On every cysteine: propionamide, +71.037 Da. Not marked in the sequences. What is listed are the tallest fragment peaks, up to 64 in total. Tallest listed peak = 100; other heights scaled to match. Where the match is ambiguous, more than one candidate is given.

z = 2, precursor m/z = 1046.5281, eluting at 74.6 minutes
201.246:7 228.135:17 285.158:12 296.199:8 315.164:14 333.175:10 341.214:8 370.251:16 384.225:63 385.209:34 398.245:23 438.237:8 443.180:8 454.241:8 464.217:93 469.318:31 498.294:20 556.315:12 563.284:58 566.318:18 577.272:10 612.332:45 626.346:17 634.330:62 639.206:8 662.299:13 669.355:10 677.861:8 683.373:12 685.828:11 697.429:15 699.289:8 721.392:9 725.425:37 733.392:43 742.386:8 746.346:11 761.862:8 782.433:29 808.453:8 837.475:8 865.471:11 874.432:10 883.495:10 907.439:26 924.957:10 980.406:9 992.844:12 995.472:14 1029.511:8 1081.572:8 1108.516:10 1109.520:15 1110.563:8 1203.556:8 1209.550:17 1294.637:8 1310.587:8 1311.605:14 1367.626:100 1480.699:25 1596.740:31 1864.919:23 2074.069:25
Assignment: GAVVGIDLGTTNSCVAVMEGK
Match probability: 99%
Other contenders: nothing close
PTMs: only the fixed ones; Monoisotopic mass: 2091.0340 Da; Error: +3.6 ppm; Intensity explained: 61%; Cleavages seen: 13 of 20; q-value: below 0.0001; Protein match: Stress-70 protein, mitochondrial (HSPA9, P38646); Residues whose order the peaks leave open: G1-V3, V4-G5, I6-D7, N12-S13, E19-K21
Identified fragments:
  228.14 b3
  315.16 y3-H2O
  333.18 y3
  384.23 b5
  385.21 int(VGID)
  464.22 y4
  563.28 y5
  612.33 b7
  634.33 y6
  697.43 a8
  725.43 b8
  733.39 y7
  782.43 b9
  865.47 b10-H2O
  874.43 y17-H2O²⁺
  883.50 b10
  907.44 y8
  1081.57 b12-NH3
  1108.52 y10
  1209.55 y11
  1310.59 y12
  1367.63 y13
  1480.70 y14
  1864.92 y18

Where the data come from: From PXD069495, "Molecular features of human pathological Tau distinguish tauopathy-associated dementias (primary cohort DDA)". The biological source of the sample is Homo sapiens. Sample conditions: material: cerebral cortex; clinical group: Alzheimer disease; extract: sarkosyl-insoluble fraction. Digestion protease: trypsin. Mass spectrometer: timsTOF Pro.